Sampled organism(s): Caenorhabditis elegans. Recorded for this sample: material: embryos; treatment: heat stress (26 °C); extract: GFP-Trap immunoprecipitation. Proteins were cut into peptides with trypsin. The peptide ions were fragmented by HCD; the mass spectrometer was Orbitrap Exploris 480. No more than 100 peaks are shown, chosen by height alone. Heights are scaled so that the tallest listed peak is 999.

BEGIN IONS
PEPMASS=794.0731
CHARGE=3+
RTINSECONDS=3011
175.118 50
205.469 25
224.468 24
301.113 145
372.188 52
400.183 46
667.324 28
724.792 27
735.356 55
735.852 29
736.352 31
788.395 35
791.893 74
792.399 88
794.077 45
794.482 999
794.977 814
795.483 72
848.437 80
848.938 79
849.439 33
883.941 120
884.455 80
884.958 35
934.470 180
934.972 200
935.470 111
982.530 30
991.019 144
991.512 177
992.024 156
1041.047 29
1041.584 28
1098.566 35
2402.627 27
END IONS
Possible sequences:
1) ANDVLTAIIHGMRPEESSANVR: highly likely, 90%
Modified residues: none
Formula: C99H166N32O34S
Precursor mass error: +0.4 ppm
Intensity explained: 42%
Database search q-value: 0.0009
Residues whose order the peaks leave open: A1-D3, H10-V21
Peak labels:
934.972 y(17)^2+ isotope
934.470 y(17)^2+
991.512 y(18)^2+ isotope
301.113 b(3)
991.019 y(18)^2+
883.941 y(16)^2+
935.470 y(17)^2+ 2nd isotope
792.399 y(14)^2+ isotope
848.437 y(15)^2+
848.938 y(15)^2+ isotope
791.893 y(14)^2+
735.356 y(13)^2+
372.188 a(4)
175.118 y(1)
400.183 b(4)
794.077 precursor^3+
788.395 precursor-NH3^3+
849.439 y(15)^2+ 2nd isotope
736.352 y(13)^2+ 2nd isotope
735.852 y(13)^2+ isotope